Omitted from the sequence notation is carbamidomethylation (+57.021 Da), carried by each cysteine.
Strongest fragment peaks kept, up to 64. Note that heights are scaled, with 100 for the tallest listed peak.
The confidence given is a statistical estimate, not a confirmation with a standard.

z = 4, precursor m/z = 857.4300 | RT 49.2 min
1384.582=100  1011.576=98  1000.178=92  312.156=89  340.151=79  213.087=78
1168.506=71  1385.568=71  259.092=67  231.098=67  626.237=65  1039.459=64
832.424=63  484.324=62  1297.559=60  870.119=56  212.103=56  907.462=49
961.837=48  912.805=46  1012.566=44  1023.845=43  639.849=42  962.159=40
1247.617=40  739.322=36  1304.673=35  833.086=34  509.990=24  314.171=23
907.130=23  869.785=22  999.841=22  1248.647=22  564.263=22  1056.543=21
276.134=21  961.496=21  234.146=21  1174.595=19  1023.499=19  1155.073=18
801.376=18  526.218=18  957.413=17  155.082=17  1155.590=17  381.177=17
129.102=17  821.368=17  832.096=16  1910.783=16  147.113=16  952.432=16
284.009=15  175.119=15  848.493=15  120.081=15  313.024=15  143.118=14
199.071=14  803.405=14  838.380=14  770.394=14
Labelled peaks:
  147.113 y1
  639.849 y11^2
  1247.617 y22^2
  832.096 y22^3
  869.785 y23^3
  961.496 y25^3
  999.841 y26^3
  1023.499 y27^3
  1056.543 y28^3
  259.092 b2
  129.102 y1-18
  340.151 b3-18
  526.218 b5-18
  231.098 a2
  120.081 imm(F)
  832.424 y22^3+i
  870.119 y23^3+i
  961.837 y25^3+i
  1000.178 y26^3+i
Match: EEVADFQLSVDSLLEKDNDHSRPDIQVQAK as its M+1 isotope
Certainty: uncertain, 50%
Other candidates: EEVADFQLSVDSLLEKDN(deam)DHSRPDIQVQAK - outside chance, 35%
From protein: Probable arginine--tRNA ligase, mitochondrial (RARS2, Q5T160)
Location: 37-66

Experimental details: The sample comes from Homo sapiens. The peptides come from proteins digested with trypsin. Tandem mass spectra were obtained by HCD.